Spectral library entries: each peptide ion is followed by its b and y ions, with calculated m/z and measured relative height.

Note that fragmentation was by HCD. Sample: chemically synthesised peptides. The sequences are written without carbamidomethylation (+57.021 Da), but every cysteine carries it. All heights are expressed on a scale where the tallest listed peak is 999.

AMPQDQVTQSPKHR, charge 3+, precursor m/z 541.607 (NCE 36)
175.119 [509] <y1>
203.085 [170] <b2>
269.166 [150] <y4 2+>
312.178 [260] <y2>
312.682 [50] <y5 2+>
427.236 [240] <y7 2+>
476.770 [130] <y8 2+>
537.326 [819] <y4>
540.799 [170] <y9 2+>
598.313 [569] <y10 2+>
624.358 [679] <y5>
662.342 [330] <y11 2+>
710.868 [639] <y12 2+>
752.416 [350] <y6>
853.464 [999] <y7>
952.532 [270] <y8>
1080.591 [170] <y9>
1195.618 [320] <y10>

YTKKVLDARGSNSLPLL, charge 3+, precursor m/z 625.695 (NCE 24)
132.102 [90] <y1>
245.186 [30] <y2>
342.239 [360] <y3>
710.881 [170] <b13 2+>
767.423 [999] <b14 2+>
815.949 [30] <b15 2+>
848.488 [10] <b7>
872.491 [180] <b16 2+>

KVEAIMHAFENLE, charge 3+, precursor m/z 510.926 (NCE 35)
148.060 [999] <y1>
228.171 [70] <b2>
261.145 [130] <y2>
357.213 [50] <b3>
405.221 [390] <b7 2+>
428.250 [70] <b4>
440.739 [639] <b8 2+>
514.273 [350] <b9 2+>
541.334 [90] <b5>
578.795 [589] <b10 2+>
635.816 [679] <b11 2+>
672.375 [130] <b6>
692.358 [50] <b12 2+>
809.434 [110] <b7>
880.471 [140] <b8>
1027.539 [40] <b9>
1156.582 [50] <b10>
1270.625 [40] <b11>